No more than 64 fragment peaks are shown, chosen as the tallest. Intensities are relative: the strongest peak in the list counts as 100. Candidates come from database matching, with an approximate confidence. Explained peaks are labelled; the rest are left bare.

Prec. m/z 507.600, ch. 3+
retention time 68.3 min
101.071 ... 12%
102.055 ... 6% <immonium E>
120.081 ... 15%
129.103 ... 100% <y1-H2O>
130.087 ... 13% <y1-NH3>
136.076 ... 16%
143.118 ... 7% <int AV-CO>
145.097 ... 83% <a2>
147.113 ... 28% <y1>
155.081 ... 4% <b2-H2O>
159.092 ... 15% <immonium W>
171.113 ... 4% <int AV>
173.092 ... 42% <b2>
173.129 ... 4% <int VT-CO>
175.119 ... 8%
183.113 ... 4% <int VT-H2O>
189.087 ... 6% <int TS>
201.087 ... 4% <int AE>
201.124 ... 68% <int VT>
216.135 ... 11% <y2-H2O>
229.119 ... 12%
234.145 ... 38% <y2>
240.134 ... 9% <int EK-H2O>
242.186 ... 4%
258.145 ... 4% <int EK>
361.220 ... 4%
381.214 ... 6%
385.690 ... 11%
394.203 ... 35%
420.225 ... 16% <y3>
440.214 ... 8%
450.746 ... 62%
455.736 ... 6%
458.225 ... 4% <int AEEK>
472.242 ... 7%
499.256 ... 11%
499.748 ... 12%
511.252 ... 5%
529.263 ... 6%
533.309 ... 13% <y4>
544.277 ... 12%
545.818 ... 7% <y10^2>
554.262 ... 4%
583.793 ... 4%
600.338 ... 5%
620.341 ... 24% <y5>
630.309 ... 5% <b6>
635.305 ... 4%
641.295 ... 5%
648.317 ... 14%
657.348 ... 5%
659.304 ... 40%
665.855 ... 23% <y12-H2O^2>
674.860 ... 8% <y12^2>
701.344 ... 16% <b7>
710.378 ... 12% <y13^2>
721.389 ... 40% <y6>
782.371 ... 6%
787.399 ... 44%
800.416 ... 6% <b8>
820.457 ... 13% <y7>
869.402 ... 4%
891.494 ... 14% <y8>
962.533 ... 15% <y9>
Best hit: TAEEKAAVTSLWSK (confidence 90%)
Chemical formula: C67H109N17O23
Matched intensity: 63%
Backbone bonds with an ion: 12 of 13
From protein: Hemoglobin subunit epsilon (HBE1, P02100)
Protein positions: 5-18
Stretches of unproven order: none

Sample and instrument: Biological source: Homo sapiens. Recorded for this sample: strain: K562; material: cytoplasmic fraction; extract: total protein; method: nanoLC-MS/MS Q Exactive Plus, data-dependent. These are HCD spectra.